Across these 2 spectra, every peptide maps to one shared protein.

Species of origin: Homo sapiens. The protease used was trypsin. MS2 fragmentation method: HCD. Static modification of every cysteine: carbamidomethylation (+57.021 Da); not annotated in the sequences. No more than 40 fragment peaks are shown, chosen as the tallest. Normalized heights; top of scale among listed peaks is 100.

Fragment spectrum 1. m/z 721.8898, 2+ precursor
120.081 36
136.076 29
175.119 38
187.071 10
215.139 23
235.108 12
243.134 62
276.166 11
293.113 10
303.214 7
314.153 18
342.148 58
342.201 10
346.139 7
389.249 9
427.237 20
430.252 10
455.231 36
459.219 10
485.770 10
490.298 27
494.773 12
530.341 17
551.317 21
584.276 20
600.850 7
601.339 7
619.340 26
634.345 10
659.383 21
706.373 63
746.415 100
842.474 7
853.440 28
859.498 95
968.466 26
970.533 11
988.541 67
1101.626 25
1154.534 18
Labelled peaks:
y1	175.12
internal LE-CO	215.14
internal LE	243.13
y2	303.21
a3	314.15
b3	342.15
internal VLE	342.20
a4	427.24
y7++	430.25
b4	455.23
y8-H2O++	485.77
y8++	494.77
y4	530.34
y9++	551.32
b5	584.28
y10++	600.85
y5	659.38
y6	746.42
y7-NH3	842.47
y7	859.50
y8-H2O	970.53
y8	988.54
y9	1101.63
Peptide: (pyro)-QMVLELSENLKR
Est. probability: 99%

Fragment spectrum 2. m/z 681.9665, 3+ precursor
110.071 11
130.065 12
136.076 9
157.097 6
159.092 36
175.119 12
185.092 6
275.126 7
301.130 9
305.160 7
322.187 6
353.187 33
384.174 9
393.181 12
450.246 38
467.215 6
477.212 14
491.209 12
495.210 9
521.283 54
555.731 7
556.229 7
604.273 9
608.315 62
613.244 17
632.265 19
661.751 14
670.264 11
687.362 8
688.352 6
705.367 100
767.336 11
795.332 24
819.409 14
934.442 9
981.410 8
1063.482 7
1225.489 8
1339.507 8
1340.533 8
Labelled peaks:
imm H	110.07
imm Y	136.08
internal PS-CO	157.10
imm W	159.09
y1	175.12
internal PS	185.09
internal HH	275.13
internal NW	301.13
y2-NH3	305.16
y2	322.19
y7++	353.19
y4	450.25
a4	467.22
b7++	491.21
b4	495.21
y5	521.28
b8++	555.73
b8++ iso1	556.23
a5	604.27
y6	608.32
b9++	613.24
b5	632.27
b10-NH3++	661.75
b10++	670.26
y7-H2O	687.36
y7	705.37
a6	767.34
b6	795.33
y8	819.41
y9	934.44
b7	981.41
y10	1063.48
b9	1225.49
Peptide: GNWHHYWEN(deam)NPSAGAFR
Est. probability: 99%

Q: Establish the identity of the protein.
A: CMP-N-acetylneuraminate-beta-galactosamide-alpha-2,3-sialyltransferase 1 (ST3GAL1, Q11201).

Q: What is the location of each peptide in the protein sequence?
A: QMVLELSENLKR (41-52), GNWHHYWENNPSAGAFR (295-311).

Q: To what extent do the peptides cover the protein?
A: Sequence coverage is 9% (29 of 340 residues).